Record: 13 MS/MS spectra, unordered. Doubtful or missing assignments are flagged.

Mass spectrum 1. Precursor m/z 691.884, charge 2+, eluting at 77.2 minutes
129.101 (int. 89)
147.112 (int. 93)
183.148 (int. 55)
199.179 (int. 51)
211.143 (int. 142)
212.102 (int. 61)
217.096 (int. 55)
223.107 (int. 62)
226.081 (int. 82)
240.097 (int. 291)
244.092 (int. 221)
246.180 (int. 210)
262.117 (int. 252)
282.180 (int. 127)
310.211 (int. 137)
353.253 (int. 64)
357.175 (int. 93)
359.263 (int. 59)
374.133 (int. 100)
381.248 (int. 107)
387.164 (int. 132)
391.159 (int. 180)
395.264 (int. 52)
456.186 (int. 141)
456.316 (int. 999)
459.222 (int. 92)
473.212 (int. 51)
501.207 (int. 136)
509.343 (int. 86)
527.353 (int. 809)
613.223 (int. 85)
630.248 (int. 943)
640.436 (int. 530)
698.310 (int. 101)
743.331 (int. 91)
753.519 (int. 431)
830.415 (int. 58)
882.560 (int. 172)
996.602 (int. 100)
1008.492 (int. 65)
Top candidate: (-18.01)-EQFNELIAPLVK
Conf.: 0.75
Close rivals: none found
Labelled peaks:
129.101 (int. 89) y_1-H2O
147.112 (int. 93) y_1
183.148 (int. 55) int(PL-CO)
199.179 (int. 51) ?
211.143 (int. 142) int(PL)
212.102 (int. 61) a_2
217.096 (int. 55) ?
223.107 (int. 62) ?
226.081 (int. 82) int(NE-H2O)
240.097 (int. 291) b_2
244.092 (int. 221) int(NE)
246.180 (int. 210) y_2
262.117 (int. 252) int(FN)
282.180 (int. 127) int(IAP)
310.211 (int. 137) int(PLV)
353.253 (int. 64) ?
357.175 (int. 93) int(NEL)
359.263 (int. 59) y_3
374.133 (int. 100) ?
381.248 (int. 107) int(APLV)
387.164 (int. 132) b_3
391.159 (int. 180) int(FNE)
395.264 (int. 52) int(LIAP)
456.186 (int. 141) ?
456.316 (int. 999) y_4
459.222 (int. 92) ?
473.212 (int. 51) a_4
501.207 (int. 136) b_4
509.343 (int. 86) ?
527.353 (int. 809) y_5
613.223 (int. 85) b_5-NH3
630.248 (int. 943) b_5
640.436 (int. 530) y_6
698.310 (int. 101) ?
743.331 (int. 91) b_6
753.519 (int. 431) y_7
830.415 (int. 58) ?
882.560 (int. 172) y_8
996.602 (int. 100) y_9
1008.492 (int. 65) ?

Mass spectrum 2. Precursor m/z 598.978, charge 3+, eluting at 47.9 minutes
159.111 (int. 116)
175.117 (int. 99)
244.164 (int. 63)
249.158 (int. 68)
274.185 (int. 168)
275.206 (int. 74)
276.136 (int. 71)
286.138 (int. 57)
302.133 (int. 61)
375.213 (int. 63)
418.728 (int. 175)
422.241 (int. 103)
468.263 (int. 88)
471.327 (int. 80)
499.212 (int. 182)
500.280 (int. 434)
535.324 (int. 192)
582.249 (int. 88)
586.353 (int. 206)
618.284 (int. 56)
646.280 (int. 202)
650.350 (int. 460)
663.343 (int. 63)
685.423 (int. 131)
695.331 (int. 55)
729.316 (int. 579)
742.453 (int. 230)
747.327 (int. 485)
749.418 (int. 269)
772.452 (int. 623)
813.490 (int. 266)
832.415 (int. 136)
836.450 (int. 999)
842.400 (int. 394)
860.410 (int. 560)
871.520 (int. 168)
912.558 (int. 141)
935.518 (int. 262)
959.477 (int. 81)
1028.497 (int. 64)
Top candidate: (-18.01)-ESGKDFTLVSVDLM(+15.99)KK
Conf.: 0.70
Close rivals: none found
Labelled peaks:
159.111 (int. 116) ?
175.117 (int. 99) ?
244.164 (int. 63) ?
249.158 (int. 68) ?
274.185 (int. 168) ?
275.206 (int. 74) y_2
276.136 (int. 71) int(M(+15.99)K)
286.138 (int. 57) ?
302.133 (int. 61) int(SVD)
375.213 (int. 63) y_6^2
418.728 (int. 175) y_7^2
422.241 (int. 103) y_3
468.263 (int. 88) y_8^2
471.327 (int. 80) y_4-CH4SO
499.212 (int. 182) b_5
500.280 (int. 434) ?
535.324 (int. 192) y_4
582.249 (int. 88) ?
586.353 (int. 206) y_5-CH4SO
618.284 (int. 56) a_6
646.280 (int. 202) b_6
650.350 (int. 460) y_5
663.343 (int. 63) ?
685.423 (int. 131) y_6-CH4SO
695.331 (int. 55) ?
729.316 (int. 579) b_7-H2O
742.453 (int. 230) ?
747.327 (int. 485) b_7
749.418 (int. 269) y_6
772.452 (int. 623) y_7-CH4SO
813.490 (int. 266) ?
832.415 (int. 136) a_8
836.450 (int. 999) y_7
842.400 (int. 394) b_8-H2O
860.410 (int. 560) b_8
871.520 (int. 168) y_8-CH4SO
912.558 (int. 141) ?
935.518 (int. 262) y_8
959.477 (int. 81) b_9
1028.497 (int. 64) b_10-H2O

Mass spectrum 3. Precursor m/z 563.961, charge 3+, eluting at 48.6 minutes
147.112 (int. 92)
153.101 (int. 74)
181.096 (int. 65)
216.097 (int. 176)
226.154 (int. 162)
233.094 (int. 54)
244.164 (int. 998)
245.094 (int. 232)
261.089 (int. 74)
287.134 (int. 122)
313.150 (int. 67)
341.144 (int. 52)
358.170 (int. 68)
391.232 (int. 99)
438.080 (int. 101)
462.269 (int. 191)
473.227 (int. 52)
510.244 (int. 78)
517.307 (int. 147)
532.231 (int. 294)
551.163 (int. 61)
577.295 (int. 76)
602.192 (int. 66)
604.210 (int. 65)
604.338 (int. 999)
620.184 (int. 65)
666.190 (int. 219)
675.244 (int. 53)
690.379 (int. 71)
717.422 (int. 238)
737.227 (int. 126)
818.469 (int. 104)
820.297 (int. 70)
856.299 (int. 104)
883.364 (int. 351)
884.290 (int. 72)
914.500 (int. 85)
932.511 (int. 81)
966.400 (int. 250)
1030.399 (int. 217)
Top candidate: TNAALDTANTISSVK(+27.99)R
Conf.: 0.85
Close rivals: none found
Calculated mass: 1688.8693 Da; Intensity explained: 32%; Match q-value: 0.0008
Labelled peaks:
147.112 (int. 92) ?
153.101 (int. 74) ?
181.096 (int. 65) ?
216.097 (int. 176) b_2
226.154 (int. 162) ?
233.094 (int. 54) ?
244.164 (int. 998) ?
245.094 (int. 232) ?
261.089 (int. 74) ?
287.134 (int. 122) b_3
313.150 (int. 67) ?
341.144 (int. 52) b_4-NH3
358.170 (int. 68) b_4
391.232 (int. 99) ?
438.080 (int. 101) ?
462.269 (int. 191) ?
473.227 (int. 52) ?
510.244 (int. 78) ?
517.307 (int. 147) y_4
532.231 (int. 294) ?
551.163 (int. 61) ?
577.295 (int. 76) ?
602.192 (int. 66) ?
604.210 (int. 65) ?
604.338 (int. 999) y_5
620.184 (int. 65) ?
666.190 (int. 219) ?
675.244 (int. 53) ?
690.379 (int. 71) ?
717.422 (int. 238) y_6
737.227 (int. 126) ?
818.469 (int. 104) y_7
820.297 (int. 70) ?
856.299 (int. 104) ?
883.364 (int. 351) ?
884.290 (int. 72) ?
914.500 (int. 85) y_8-H2O
932.511 (int. 81) y_8
966.400 (int. 250) ?
1030.399 (int. 217) ?

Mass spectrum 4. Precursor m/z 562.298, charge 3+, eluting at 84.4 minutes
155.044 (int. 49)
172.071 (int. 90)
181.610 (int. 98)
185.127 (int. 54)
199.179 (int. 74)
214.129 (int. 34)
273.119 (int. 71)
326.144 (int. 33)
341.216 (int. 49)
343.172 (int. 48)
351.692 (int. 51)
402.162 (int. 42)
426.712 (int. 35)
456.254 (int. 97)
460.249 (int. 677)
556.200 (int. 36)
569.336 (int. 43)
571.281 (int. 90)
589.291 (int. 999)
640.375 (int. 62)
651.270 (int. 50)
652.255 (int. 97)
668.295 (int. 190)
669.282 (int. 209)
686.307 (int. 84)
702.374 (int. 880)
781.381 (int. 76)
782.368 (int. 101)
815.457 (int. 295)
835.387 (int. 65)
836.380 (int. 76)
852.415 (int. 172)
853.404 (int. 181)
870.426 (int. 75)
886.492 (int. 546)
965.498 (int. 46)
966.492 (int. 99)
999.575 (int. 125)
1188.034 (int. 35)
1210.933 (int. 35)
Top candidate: GNTGENLLALLEGRLD
Conf.: 0.99
Close rivals: none found
Calculated mass: 1683.8792 Da; Intensity explained: 89%; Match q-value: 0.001; Peptide ends: one end was not made by the enzyme
Labelled peaks:
155.044 (int. 49) b_2-NH3
172.071 (int. 90) b_2
181.610 (int. 98) ?
185.127 (int. 54) int(LA)
199.179 (int. 74) ?
214.129 (int. 34) int(GR)
273.119 (int. 71) b_3
326.144 (int. 33) ?
341.216 (int. 49) int(NLL)
343.172 (int. 48) int(EGR)
351.692 (int. 51) y_6^2
402.162 (int. 42) int(NTGE)
426.712 (int. 35) ?
456.254 (int. 97) int(LEGR)
460.249 (int. 677) y_4
556.200 (int. 36) b_6-NH3
569.336 (int. 43) ?
571.281 (int. 90) y_5-H2O
589.291 (int. 999) y_5
640.375 (int. 62) ?
651.270 (int. 50) ?
652.255 (int. 97) ?
668.295 (int. 190) b_7-H2O
669.282 (int. 209) b_7-NH3
686.307 (int. 84) b_7
702.374 (int. 880) y_6
781.381 (int. 76) b_8-H2O
782.368 (int. 101) b_8-NH3
815.457 (int. 295) y_7
835.387 (int. 65) ?
836.380 (int. 76) ?
852.415 (int. 172) b_9-H2O
853.404 (int. 181) b_9-NH3
870.426 (int. 75) b_9
886.492 (int. 546) y_8
965.498 (int. 46) b_10-H2O
966.492 (int. 99) b_10-NH3
999.575 (int. 125) y_9
1188.034 (int. 35) ?
1210.933 (int. 35) ?

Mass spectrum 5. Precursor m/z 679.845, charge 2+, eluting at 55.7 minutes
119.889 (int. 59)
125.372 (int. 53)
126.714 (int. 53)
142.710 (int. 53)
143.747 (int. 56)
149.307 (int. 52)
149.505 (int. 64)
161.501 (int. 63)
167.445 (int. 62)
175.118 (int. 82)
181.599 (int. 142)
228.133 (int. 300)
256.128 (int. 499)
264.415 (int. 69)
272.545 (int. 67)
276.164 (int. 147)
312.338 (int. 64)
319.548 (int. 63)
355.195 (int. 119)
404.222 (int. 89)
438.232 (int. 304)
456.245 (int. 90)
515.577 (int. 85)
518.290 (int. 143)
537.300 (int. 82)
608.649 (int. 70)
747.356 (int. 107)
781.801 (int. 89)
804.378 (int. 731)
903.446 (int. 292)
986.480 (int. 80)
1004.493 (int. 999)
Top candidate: (+27.99)-NIVTVGNDIETR
Conf.: 0.85
Close rivals: none found
Calculated mass: 1357.6838 Da; Intensity explained: 76%; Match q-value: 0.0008
Labelled peaks:
119.889 (int. 59) ?
125.372 (int. 53) ?
126.714 (int. 53) ?
142.710 (int. 53) ?
143.747 (int. 56) ?
149.307 (int. 52) ?
149.505 (int. 64) ?
161.501 (int. 63) ?
167.445 (int. 62) ?
175.118 (int. 82) y_1
181.599 (int. 142) ?
228.133 (int. 300) a_2
256.128 (int. 499) b_2
264.415 (int. 69) ?
272.545 (int. 67) ?
276.164 (int. 147) y_2
312.338 (int. 64) ?
319.548 (int. 63) ?
355.195 (int. 119) b_3
404.222 (int. 89) ?
438.232 (int. 304) b_4-H2O
456.245 (int. 90) b_4
515.577 (int. 85) ?
518.290 (int. 143) y_4
537.300 (int. 82) b_5-H2O
608.649 (int. 70) ?
747.356 (int. 107) y_6
781.801 (int. 89) ?
804.378 (int. 731) y_7
903.446 (int. 292) y_8
986.480 (int. 80) y_9-H2O
1004.493 (int. 999) y_9

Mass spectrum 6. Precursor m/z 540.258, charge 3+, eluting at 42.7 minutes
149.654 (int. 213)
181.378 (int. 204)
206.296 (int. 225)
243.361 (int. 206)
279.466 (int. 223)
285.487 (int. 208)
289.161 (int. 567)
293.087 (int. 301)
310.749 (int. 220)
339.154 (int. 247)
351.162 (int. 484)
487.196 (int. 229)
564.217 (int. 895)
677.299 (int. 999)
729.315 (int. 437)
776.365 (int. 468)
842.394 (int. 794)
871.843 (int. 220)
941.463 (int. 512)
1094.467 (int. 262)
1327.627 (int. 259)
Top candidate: DADDRGVLVIC(+57.02)DNR as its M+1 isotope
Conf.: 0.90
Close rivals: none found
Calculated mass: 1616.7577 Da; Intensity explained: 60%; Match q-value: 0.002
Labelled peaks:
149.654 (int. 213) ?
181.378 (int. 204) ?
206.296 (int. 225) ?
243.361 (int. 206) ?
279.466 (int. 223) ?
285.487 (int. 208) ?
289.161 (int. 567) y_2
293.087 (int. 301) ?
310.749 (int. 220) ?
339.154 (int. 247) y_5^2
351.162 (int. 484) ?
487.196 (int. 229) ?
564.217 (int. 895) y_4
677.299 (int. 999) y_5
729.315 (int. 437) b_7
776.365 (int. 468) y_6
842.394 (int. 794) b_8
871.843 (int. 220) ?
941.463 (int. 512) b_9
1094.467 (int. 262) ?
1327.627 (int. 259) ?

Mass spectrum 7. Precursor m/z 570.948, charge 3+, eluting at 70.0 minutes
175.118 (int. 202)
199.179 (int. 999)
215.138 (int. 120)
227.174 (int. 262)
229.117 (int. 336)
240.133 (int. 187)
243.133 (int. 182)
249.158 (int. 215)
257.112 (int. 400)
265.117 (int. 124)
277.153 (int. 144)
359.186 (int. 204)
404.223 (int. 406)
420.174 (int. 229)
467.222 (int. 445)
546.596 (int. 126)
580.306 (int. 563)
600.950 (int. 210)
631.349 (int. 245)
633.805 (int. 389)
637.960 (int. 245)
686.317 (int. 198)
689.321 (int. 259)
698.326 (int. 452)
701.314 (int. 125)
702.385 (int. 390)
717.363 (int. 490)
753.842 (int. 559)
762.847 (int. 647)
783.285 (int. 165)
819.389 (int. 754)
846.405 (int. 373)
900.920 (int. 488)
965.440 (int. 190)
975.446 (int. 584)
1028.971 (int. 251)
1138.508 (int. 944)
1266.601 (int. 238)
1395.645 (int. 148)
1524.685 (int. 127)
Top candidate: LIEEC(+47.98)M(+15.99)ILANISAAR
Conf.: 0.40
Close rivals: none found
Labelled peaks:
175.118 (int. 202) y_1
199.179 (int. 999) a_2
215.138 (int. 120) ?
227.174 (int. 262) b_2
229.117 (int. 336) ?
240.133 (int. 187) ?
243.133 (int. 182) ?
249.158 (int. 215) ?
257.112 (int. 400) ?
265.117 (int. 124) ?
277.153 (int. 144) ?
359.186 (int. 204) ?
404.223 (int. 406) y_4
420.174 (int. 229) ?
467.222 (int. 445) ?
546.596 (int. 126) ?
580.306 (int. 563) ?
600.950 (int. 210) ?
631.349 (int. 245) y_6
633.805 (int. 389) ?
637.960 (int. 245) ?
686.317 (int. 198) ?
689.321 (int. 259) ?
698.326 (int. 452) ?
701.314 (int. 125) ?
702.385 (int. 390) y_7
717.363 (int. 490) ?
753.842 (int. 559) ?
762.847 (int. 647) ?
783.285 (int. 165) b_6
819.389 (int. 754) ?
846.405 (int. 373) ?
900.920 (int. 488) ?
965.440 (int. 190) ?
975.446 (int. 584) ?
1028.971 (int. 251) ?
1138.508 (int. 944) ?
1266.601 (int. 238) ?
1395.645 (int. 148) ?
1524.685 (int. 127) ?

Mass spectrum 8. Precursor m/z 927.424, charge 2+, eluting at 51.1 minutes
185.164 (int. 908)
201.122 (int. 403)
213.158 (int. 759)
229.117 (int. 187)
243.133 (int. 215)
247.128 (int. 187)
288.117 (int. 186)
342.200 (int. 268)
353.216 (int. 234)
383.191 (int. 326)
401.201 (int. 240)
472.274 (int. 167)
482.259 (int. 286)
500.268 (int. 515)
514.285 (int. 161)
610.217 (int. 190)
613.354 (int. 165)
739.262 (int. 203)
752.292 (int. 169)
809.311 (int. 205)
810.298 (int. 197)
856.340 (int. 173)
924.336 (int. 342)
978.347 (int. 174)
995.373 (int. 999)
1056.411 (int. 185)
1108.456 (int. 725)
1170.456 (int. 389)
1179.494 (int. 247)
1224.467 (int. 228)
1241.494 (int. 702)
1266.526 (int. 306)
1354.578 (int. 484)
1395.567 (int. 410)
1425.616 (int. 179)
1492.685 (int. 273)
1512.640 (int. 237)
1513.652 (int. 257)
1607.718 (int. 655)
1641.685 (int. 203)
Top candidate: VLESAIANAEHNDGADID
Conf.: 0.99
Close rivals: none found
Calculated mass: 1852.8439 Da; Intensity explained: 60%; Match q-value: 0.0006; Peptide ends: one end was not made by the enzyme
Labelled peaks:
185.164 (int. 908) a_2
201.122 (int. 403) ?
213.158 (int. 759) b_2
229.117 (int. 187) y_2-H2O
243.133 (int. 215) int(LE)
247.128 (int. 187) y_2
288.117 (int. 186) int(ESA)
342.200 (int. 268) b_3
353.216 (int. 234) ?
383.191 (int. 326) ?
401.201 (int. 240) int(LESA)
472.274 (int. 167) a_5
482.259 (int. 286) b_5-H2O
500.268 (int. 515) b_5
514.285 (int. 161) ?
610.217 (int. 190) ?
613.354 (int. 165) b_6
739.262 (int. 203) ?
752.292 (int. 169) ?
809.311 (int. 205) ?
810.298 (int. 197) ?
856.340 (int. 173) y_8
924.336 (int. 342) ?
978.347 (int. 174) ?
995.373 (int. 999) ?
1056.411 (int. 185) y_10
1108.456 (int. 725) ?
1170.456 (int. 389) y_11
1179.494 (int. 247) ?
1224.467 (int. 228) y_12-NH3
1241.494 (int. 702) y_12
1266.526 (int. 306) ?
1354.578 (int. 484) y_13
1395.567 (int. 410) ?
1425.616 (int. 179) y_14
1492.685 (int. 273) b_15
1512.640 (int. 237) y_15
1513.652 (int. 257) y_15 13C
1607.718 (int. 655) b_16
1641.685 (int. 203) y_16

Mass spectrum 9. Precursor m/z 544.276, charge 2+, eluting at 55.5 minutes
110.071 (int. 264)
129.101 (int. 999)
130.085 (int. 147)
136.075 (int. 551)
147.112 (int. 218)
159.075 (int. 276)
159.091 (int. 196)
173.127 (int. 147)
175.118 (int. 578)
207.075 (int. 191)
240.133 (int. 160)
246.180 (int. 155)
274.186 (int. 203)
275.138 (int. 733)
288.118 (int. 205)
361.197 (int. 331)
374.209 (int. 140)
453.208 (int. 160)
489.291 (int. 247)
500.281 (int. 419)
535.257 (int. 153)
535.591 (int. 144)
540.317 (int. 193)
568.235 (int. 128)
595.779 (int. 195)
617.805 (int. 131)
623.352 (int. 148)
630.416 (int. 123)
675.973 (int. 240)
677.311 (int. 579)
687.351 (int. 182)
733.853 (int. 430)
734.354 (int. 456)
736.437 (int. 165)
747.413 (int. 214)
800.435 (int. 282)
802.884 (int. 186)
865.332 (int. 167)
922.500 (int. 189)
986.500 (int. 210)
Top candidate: TGEIM(+15.99)FFVK
Conf.: 0.99
Close rivals: none found
Calculated mass: 1086.5420 Da; Intensity explained: 31%; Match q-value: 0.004; Peptide ends: one end was not made by the enzyme
Labelled peaks:
110.071 (int. 264) ?
129.101 (int. 999) y_1-H2O
130.085 (int. 147) y_1-NH3
136.075 (int. 551) ?
147.112 (int. 218) y_1
159.075 (int. 276) b_2
159.091 (int. 196) ?
173.127 (int. 147) ?
175.118 (int. 578) ?
207.075 (int. 191) ?
240.133 (int. 160) ?
246.180 (int. 155) y_2
274.186 (int. 203) ?
275.138 (int. 733) ?
288.118 (int. 205) b_3
361.197 (int. 331) ?
374.209 (int. 140) ?
453.208 (int. 160) ?
489.291 (int. 247) ?
500.281 (int. 419) ?
535.257 (int. 153) ?
535.591 (int. 144) ?
540.317 (int. 193) y_4
568.235 (int. 128) ?
595.779 (int. 195) ?
617.805 (int. 131) ?
623.352 (int. 148) y_5-CH4SO
630.416 (int. 123) ?
675.973 (int. 240) ?
677.311 (int. 579) ?
687.351 (int. 182) y_5
733.853 (int. 430) ?
734.354 (int. 456) ?
736.437 (int. 165) y_6-CH4SO
747.413 (int. 214) ?
800.435 (int. 282) y_6
802.884 (int. 186) ?
865.332 (int. 167) ?
922.500 (int. 189) y_8-CH4SO
986.500 (int. 210) y_8

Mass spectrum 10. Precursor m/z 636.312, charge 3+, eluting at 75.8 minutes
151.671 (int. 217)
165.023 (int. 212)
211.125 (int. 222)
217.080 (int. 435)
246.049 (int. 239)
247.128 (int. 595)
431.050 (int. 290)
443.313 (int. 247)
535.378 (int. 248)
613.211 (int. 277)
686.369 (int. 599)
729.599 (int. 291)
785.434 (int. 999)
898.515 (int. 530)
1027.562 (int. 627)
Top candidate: TDLDKLVIEMETNGTID
Conf.: 0.90
Close rivals: none found
Calculated mass: 1905.9241 Da; Intensity explained: 63%; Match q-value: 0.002; Peptide ends: one end was not made by the enzyme
Labelled peaks:
151.671 (int. 217) ?
165.023 (int. 212) ?
211.125 (int. 222) ?
217.080 (int. 435) b_2
246.049 (int. 239) ?
247.128 (int. 595) y_2
431.050 (int. 290) ?
443.313 (int. 247) ?
535.378 (int. 248) ?
613.211 (int. 277) ?
686.369 (int. 599) b_6
729.599 (int. 291) ?
785.434 (int. 999) b_7
898.515 (int. 530) b_8
1027.562 (int. 627) b_9

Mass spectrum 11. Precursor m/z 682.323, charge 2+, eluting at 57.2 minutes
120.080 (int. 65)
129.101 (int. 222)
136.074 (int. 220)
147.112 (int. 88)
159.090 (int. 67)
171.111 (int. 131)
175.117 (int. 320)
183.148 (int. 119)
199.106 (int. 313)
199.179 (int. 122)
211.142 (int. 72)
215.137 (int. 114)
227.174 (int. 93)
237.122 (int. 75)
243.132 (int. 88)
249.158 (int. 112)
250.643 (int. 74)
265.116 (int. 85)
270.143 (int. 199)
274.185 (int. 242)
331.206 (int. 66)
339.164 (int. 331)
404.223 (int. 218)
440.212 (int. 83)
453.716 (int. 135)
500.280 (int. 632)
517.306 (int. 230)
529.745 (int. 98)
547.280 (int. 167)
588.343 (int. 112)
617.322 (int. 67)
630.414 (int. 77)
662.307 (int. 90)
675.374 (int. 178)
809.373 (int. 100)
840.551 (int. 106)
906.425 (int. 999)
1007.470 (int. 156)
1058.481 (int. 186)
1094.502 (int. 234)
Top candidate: (+27.99)-GLASTPFDSEGVR
Conf.: 0.85
Close rivals: none found
Calculated mass: 1362.6416 Da; Intensity explained: 51%; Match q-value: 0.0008
Labelled peaks:
120.080 (int. 65) imm(F)
129.101 (int. 222) ?
136.074 (int. 220) ?
147.112 (int. 88) ?
159.090 (int. 67) ?
171.111 (int. 131) a_2
175.117 (int. 320) y_1
183.148 (int. 119) ?
199.106 (int. 313) b_2
199.179 (int. 122) ?
211.142 (int. 72) ?
215.137 (int. 114) ?
227.174 (int. 93) ?
237.122 (int. 75) ?
243.132 (int. 88) ?
249.158 (int. 112) ?
250.643 (int. 74) ?
265.116 (int. 85) ?
270.143 (int. 199) b_3
274.185 (int. 242) y_2
331.206 (int. 66) y_3
339.164 (int. 331) b_4-H2O
404.223 (int. 218) ?
440.212 (int. 83) b_5-H2O
453.716 (int. 135) y_8^2
500.280 (int. 632) ?
517.306 (int. 230) ?
529.745 (int. 98) ?
547.280 (int. 167) y_5
588.343 (int. 112) ?
617.322 (int. 67) ?
630.414 (int. 77) ?
662.307 (int. 90) y_6
675.374 (int. 178) ?
809.373 (int. 100) y_7
840.551 (int. 106) ?
906.425 (int. 999) y_8
1007.470 (int. 156) y_9
1058.481 (int. 186) ?
1094.502 (int. 234) y_10

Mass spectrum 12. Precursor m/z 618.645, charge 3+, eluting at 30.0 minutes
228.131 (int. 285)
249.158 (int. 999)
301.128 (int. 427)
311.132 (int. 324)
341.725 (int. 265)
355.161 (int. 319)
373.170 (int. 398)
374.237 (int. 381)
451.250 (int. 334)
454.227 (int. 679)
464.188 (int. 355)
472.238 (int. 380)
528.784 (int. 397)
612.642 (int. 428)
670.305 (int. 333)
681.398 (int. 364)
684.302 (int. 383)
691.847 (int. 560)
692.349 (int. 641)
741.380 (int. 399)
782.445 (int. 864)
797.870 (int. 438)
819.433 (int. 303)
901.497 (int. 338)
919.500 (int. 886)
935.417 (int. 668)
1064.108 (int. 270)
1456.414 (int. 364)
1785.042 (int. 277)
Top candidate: (+27.99)-TDKVYYHHTGHIGGIK
Conf.: 0.65
Close rivals: TDK(+27.99)VYYHHTGHIGGIK 0.20
Labelled peaks for the leading candidate:
228.131 (int. 285) int(IGG)
249.158 (int. 999) ?
301.128 (int. 427) int(YH)
311.132 (int. 324) ?
341.725 (int. 265) ?
355.161 (int. 319) b_3-H2O
373.170 (int. 398) b_3
374.237 (int. 381) y_4
451.250 (int. 334) y_9-H2O^2
454.227 (int. 679) b_4-H2O
464.188 (int. 355) int(YYH)
472.238 (int. 380) b_4
528.784 (int. 397) y_10^2
612.642 (int. 428) prec-H2O^3
670.305 (int. 333) ?
681.398 (int. 364) y_7
684.302 (int. 383) b_11^2
691.847 (int. 560) y_12^2
692.349 (int. 641) y_12^2 13C
741.380 (int. 399) y_13^2
782.445 (int. 864) y_8
797.870 (int. 438) b_14^2
819.433 (int. 303) ?
901.497 (int. 338) y_9-H2O
919.500 (int. 886) y_9
935.417 (int. 668) b_7
1064.108 (int. 270) ?
1456.414 (int. 364) ?
1785.042 (int. 277) ?

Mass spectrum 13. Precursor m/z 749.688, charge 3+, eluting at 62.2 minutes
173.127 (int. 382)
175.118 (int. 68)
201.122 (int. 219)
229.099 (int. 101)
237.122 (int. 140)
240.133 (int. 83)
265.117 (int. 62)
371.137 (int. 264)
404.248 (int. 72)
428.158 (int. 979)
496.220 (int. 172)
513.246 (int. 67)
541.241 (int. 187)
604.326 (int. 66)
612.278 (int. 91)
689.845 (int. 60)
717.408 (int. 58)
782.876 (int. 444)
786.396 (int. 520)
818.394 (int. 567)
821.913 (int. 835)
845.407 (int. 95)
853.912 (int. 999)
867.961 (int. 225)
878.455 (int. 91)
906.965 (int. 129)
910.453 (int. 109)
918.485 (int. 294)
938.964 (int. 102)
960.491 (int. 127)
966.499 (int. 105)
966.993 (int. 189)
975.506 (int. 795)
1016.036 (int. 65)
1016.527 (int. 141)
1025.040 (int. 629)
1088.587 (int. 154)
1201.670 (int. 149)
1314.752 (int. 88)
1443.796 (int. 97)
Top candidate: C(+39.99)LNGLAAGEYLEGHTSM(+15.99)IRR
Conf.: 0.35
Close rivals: none found
Labelled peaks:
173.127 (int. 382) ?
175.118 (int. 68) y_1
201.122 (int. 219) ?
229.099 (int. 101) a_2
237.122 (int. 140) ?
240.133 (int. 83) ?
265.117 (int. 62) ?
371.137 (int. 264) b_3
404.248 (int. 72) ?
428.158 (int. 979) b_4
496.220 (int. 172) ?
513.246 (int. 67) a_5
541.241 (int. 187) b_5
604.326 (int. 66) ?
612.278 (int. 91) b_6
689.845 (int. 60) y_11^2
717.408 (int. 58) ?
782.876 (int. 444) y_13^2
786.396 (int. 520) y_14-CH4SO^2
818.394 (int. 567) y_14^2
821.913 (int. 835) y_15-CH4SO^2
845.407 (int. 95) y_15-NH3^2
853.912 (int. 999) y_15^2
867.961 (int. 225) ?
878.455 (int. 91) y_16-CH4SO^2
906.965 (int. 129) y_17-CH4SO^2
910.453 (int. 109) y_16^2
918.485 (int. 294) ?
938.964 (int. 102) y_17^2
960.491 (int. 127) ?
966.499 (int. 105) ?
966.993 (int. 189) ?
975.506 (int. 795) ?
1016.036 (int. 65) ?
1016.527 (int. 141) ?
1025.040 (int. 629) ?
1088.587 (int. 154) ?
1201.670 (int. 149) ?
1314.752 (int. 88) ?
1443.796 (int. 97) ?

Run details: Digestion of the proteins employed trypsin. Fragmentation: HCD; instrument: Orbitrap Fusion Lumos.